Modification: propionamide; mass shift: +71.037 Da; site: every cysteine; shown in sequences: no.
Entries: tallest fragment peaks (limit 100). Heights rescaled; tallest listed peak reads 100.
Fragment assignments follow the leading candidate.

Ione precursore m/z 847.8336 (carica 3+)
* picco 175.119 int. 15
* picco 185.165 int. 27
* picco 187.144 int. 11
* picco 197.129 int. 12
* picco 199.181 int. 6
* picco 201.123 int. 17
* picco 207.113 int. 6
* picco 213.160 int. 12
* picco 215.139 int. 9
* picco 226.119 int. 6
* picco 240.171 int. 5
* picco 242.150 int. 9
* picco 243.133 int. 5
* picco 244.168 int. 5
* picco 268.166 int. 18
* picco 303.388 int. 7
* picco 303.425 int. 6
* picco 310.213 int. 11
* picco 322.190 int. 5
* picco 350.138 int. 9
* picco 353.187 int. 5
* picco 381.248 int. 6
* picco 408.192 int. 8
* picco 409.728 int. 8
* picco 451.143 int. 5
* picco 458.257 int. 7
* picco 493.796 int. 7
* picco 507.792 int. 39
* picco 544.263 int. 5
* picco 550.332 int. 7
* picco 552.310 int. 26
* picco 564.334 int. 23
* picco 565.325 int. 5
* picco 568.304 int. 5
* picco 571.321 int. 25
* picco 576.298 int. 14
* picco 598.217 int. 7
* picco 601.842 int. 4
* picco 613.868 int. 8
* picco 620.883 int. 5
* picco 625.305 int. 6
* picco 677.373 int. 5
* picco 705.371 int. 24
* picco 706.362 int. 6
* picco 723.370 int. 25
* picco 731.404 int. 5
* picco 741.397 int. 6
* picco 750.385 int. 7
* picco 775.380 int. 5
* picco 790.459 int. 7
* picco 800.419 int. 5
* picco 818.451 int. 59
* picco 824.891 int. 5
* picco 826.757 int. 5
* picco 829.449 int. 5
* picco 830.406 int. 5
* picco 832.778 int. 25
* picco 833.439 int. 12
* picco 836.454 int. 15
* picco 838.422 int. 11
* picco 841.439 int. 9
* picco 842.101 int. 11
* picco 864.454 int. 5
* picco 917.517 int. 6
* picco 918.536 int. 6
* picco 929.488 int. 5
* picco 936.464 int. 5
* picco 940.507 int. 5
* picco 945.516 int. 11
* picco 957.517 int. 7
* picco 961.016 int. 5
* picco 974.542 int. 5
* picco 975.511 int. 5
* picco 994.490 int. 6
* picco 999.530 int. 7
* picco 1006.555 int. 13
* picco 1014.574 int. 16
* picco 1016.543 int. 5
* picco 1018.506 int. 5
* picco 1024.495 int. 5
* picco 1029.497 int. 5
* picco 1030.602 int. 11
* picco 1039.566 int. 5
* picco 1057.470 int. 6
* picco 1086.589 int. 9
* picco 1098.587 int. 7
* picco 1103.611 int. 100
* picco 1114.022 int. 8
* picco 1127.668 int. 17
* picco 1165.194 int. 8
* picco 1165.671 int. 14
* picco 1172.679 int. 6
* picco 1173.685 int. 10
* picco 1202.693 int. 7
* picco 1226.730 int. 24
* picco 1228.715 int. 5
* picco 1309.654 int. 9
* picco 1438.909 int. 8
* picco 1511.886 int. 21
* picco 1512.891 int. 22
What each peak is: 576.298: y5 | 723.370: y6 +F | 836.454: y7 +I | 1006.555: y9 +GI | 1103.611: y10 +P | 552.310: y10^2 | 601.842: y11^2 +V | 1511.886: y14 +PVL | 213.160: b2 +VL | 310.213: b3 +P | 917.517: b9 | 1030.602: b10 +I | 1127.668: b11 +P | 564.334: b11^2 | 1226.730: b12 +V | 613.868: b12^2 | 353.187: y6-H2O^2 | 409.728: y7-H2O^2 | 1086.589: y10-NH3 | 185.165: a2 | 187.144: int LT-CO | 197.129: int PV | 201.123: int SL | 215.139: int LT | 226.119: int PGA | 242.150: int GAL | 268.166: int LPG | 381.248: int PGII | 1512.891: y14 M+1
Top hit: VLPGALTQHIPVLVPGIIFSLNDK - confident, 99%
Modified residues: none; Mass error: +2.3 ppm; Explained intensity: 44%; Residues the ladder does not order: V1-L2, G4-H9, G16-I17, S20-K24

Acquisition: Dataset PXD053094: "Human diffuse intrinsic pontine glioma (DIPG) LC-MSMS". organism=Homo sapiens. The sample: material: anti-Flag immunoprecipitate from whole-cell lysate; extract: Flag affinity pull-down, SDS-PAGE gel bands. The protease used was trypsin. The fragmentation method was HCD, and the measurements were made on Q Exactive HF.